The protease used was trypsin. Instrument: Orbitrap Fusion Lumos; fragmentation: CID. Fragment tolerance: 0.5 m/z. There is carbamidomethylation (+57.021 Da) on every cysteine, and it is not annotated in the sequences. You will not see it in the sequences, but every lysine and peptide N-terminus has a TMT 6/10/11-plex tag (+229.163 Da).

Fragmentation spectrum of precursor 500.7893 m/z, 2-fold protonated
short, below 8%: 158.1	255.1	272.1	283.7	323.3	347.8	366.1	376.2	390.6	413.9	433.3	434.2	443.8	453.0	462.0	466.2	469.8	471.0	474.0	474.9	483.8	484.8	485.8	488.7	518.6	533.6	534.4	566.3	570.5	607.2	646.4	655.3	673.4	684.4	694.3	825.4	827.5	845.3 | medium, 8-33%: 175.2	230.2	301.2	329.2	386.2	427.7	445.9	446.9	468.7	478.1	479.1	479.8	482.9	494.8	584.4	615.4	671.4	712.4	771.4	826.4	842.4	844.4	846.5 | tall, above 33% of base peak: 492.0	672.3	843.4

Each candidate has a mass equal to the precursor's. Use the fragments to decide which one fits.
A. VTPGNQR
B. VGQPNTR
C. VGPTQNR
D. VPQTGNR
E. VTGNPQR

Selected: C, VGPTQNR.

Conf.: 99%
Fragment assignments: p-H2O++ at 492.0, y6 at 672.3, b6 at 826.4, b1 at 329.2, b5 at 712.4, y5 at 615.4, b4 at 584.4, b2 at 386.2, a1 at 301.2, y1 at 175.2, y2-NH3 at 272.1, b4-H2O at 566.3, y6 isotope at 673.4, b6 isotope at 827.5, a5 at 684.4, y6-NH3 at 655.3, b5-H2O at 694.3, y1-NH3 at 158.1